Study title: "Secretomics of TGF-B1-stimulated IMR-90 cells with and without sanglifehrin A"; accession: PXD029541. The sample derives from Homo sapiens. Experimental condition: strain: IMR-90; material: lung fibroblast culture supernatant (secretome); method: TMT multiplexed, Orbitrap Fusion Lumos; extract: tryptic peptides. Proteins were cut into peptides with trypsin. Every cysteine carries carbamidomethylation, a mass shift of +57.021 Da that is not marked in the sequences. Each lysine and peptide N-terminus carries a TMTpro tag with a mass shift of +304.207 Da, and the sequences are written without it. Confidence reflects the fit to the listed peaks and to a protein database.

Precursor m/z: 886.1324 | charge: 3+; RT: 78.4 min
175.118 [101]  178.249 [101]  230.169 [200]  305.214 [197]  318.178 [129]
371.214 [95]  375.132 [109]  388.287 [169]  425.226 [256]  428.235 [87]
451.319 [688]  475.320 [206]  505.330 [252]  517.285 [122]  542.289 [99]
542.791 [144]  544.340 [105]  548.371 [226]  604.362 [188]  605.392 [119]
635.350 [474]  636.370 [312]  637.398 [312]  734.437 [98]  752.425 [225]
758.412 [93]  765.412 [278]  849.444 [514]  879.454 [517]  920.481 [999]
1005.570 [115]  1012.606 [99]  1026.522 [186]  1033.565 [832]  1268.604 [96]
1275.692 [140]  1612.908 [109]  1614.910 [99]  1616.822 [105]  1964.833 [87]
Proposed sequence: GLCVDALIELSDENADWK
Confidence in the match: very strong, 99%
PTMs: only the fixed ones; Molecular formula: C104[13C]14H188N24[15N]4O38S; Monoisotopic mass: 2655.3711 Da; Intensity explained: 53%; Cleavages seen: 10 of 17; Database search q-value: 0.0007; Precursor neutral mass: 2655.375 Da; Order not fixed by the main ion series: G1-L2, V4-D5, I8-E9, S11-A15
Peak assignments:
305.214 intact tag
375.132 int(CVD)
451.319 y1
475.320 b2
635.350 b3
637.398 y2
752.425 y3
849.444 b5
920.481 b6
1005.570 a7
1033.565 b7
1268.604 y8
1275.692 b9